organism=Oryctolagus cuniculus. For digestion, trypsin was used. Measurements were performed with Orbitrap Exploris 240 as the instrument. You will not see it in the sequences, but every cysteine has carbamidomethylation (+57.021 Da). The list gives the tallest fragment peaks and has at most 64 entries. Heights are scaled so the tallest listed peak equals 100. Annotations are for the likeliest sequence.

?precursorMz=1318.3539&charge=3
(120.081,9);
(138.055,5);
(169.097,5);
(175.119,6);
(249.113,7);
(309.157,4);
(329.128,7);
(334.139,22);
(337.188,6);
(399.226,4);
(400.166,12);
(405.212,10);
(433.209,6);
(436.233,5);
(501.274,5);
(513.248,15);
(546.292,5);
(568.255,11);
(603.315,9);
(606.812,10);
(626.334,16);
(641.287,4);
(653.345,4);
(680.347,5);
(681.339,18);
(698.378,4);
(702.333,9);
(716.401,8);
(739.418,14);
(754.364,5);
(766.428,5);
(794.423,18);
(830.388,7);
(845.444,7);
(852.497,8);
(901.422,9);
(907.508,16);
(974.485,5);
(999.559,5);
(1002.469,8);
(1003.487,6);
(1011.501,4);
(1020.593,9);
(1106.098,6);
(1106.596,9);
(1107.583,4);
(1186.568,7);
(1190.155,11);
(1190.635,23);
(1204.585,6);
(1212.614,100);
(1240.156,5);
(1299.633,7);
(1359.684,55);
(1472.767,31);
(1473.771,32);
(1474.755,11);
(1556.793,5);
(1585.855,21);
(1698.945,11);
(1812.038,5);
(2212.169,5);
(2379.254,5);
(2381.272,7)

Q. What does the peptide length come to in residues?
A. The peptide is 36 residues long.

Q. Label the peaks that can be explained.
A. y1 +R = 175.119, y3 +NF = 436.233, y5 +HE = 702.333, y6 +Q = 830.388, y7 +A = 901.422, y8 +T = 1002.469, y10 +PL = 1212.614, y10 2+ = 606.812, y11 +F = 1359.684, y11 2+ = 680.347, y12 +L = 1472.767, y13 +L = 1585.855, y14 +L = 1698.945, y15 +L = 1812.038, y19 2+ = 1106.098, y21 +PA = 2379.254, y21 2+ = 1190.155, b3 +FAD = 334.139, b4 +V = 433.209, b5 +L = 546.292, b6 +G = 603.315, b7 +L = 716.401, b8 +E = 845.444, b9 +E = 974.485, b11 +ET = 1204.585, b7-H2O = 698.378, b11-H2O = 1186.568, b12-H2O = 1299.633, b15-H2O = 1556.793, a4 = 405.212, internal-PA = 169.097, internal-PAC = 329.128, internal-PAPA = 337.188, internal-ADVL = 399.226, internal-APAC = 400.166, internal-PACAL = 513.248, internal-PAPACA = 568.255, internal-PACALL = 626.334, F immonium = 120.081, y19 2+ M+1 = 1106.596, y12 M+1 = 1473.771

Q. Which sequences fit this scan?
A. FADVLGLEEETLGTVPAPACALLLLFPLTAQHENFR (confidence 99%)

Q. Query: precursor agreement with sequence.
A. Computed m/z 1318.3554, giving -1.2 ppm error.